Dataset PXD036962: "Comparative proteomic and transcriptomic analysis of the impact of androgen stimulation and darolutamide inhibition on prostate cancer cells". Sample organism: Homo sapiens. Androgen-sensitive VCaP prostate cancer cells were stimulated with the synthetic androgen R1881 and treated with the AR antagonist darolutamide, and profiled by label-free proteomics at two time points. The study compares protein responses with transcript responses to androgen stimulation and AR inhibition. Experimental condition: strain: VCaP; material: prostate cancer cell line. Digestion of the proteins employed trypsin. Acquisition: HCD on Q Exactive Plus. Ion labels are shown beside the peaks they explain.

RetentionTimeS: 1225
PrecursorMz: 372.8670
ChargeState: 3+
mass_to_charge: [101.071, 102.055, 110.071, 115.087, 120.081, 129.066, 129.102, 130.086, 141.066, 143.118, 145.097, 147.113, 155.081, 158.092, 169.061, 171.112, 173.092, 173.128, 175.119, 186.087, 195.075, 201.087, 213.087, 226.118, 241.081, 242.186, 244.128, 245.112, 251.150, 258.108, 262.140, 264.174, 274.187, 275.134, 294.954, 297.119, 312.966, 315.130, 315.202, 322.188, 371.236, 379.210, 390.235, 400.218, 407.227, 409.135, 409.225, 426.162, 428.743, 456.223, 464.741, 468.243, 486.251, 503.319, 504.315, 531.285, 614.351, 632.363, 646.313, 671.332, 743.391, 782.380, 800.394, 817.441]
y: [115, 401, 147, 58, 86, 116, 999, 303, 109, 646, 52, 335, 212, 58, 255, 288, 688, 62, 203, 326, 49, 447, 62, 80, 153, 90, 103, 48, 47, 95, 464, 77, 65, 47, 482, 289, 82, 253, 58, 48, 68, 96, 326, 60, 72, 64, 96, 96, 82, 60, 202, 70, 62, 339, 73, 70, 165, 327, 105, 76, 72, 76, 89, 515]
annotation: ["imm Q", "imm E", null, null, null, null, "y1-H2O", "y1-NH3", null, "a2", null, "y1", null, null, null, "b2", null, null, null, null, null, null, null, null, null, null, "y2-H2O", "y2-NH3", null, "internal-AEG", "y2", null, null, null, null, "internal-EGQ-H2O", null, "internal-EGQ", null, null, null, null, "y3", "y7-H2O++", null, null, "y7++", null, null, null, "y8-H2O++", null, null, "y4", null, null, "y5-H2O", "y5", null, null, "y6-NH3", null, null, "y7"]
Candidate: VAEGQELKDK, probability 99%
Molecular formula: C47H81N13O18 | Monoisotopic mass: 1115.5823 Da | Precursor mass error: -2.8 ppm | Explained intensity: 55% | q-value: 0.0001 | Source protein: Delta(14)-sterol reductase TM7SF2 (TM7SF2, O76062) | Protein positions: 84-93 | Protein's organism: Homo sapiens | Residues the ladder does not order: V1-A2, G4-Q5